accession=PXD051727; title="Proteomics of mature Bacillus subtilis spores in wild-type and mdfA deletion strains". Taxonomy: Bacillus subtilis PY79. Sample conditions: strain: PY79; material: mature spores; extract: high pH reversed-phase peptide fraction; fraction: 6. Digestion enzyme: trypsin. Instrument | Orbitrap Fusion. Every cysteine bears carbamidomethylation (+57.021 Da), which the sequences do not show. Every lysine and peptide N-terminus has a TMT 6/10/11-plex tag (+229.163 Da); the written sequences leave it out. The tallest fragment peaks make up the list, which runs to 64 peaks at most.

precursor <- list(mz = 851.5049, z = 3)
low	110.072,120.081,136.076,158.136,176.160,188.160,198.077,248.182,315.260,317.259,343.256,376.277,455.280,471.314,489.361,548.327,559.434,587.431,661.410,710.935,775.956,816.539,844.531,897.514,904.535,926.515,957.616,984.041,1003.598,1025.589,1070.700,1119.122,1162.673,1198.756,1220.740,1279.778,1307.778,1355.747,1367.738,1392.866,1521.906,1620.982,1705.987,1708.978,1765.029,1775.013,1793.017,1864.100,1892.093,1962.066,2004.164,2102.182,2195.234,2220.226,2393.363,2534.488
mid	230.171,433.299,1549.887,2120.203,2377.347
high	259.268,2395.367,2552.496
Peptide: not identified